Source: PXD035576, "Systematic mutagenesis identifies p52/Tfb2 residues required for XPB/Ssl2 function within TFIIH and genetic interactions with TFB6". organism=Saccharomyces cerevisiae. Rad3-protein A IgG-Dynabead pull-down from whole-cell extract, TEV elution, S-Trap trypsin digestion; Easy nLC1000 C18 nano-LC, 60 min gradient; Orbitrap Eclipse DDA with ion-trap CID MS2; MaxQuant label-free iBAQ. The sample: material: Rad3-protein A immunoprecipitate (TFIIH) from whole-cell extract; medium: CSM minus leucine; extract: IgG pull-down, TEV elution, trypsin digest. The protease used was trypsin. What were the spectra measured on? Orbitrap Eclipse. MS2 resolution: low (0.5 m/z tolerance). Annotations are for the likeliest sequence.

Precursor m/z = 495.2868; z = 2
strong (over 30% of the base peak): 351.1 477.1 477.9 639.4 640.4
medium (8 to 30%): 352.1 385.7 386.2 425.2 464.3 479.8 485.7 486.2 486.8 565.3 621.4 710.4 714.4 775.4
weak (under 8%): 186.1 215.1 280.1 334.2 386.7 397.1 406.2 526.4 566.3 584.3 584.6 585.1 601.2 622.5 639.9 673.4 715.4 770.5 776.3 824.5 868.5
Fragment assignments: 215.1: b(2) | 280.1: y(2) | 351.1: y(3) | 352.1: y(3)+i | 425.2: b(4) | 464.3: y(4) | 486.2: parent-H2O²⁺ | 526.4: b(5) | 565.3: y(5) | 566.3: y(5)+i | 621.4: b(6)-H2O | 639.4: b(6) | 710.4: b(7) | 775.4: y(7) | 776.3: y(7)+i | 824.5: b(8)
Sequences that fit: {"LTPITIANF": "99%"}
Mods: none
Calculated mass: 988.5593 Da
Mass error: -0.3 ppm
Cleavages seen: 6 of 8
Protein match: Translation machinery-associated protein 46 (TMA46, Q12000)
Taxon: Saccharomyces cerevisiae
Peptide ends: one end was not made by the enzyme
Order not fixed by the main ion series: L1-T2, P3-I4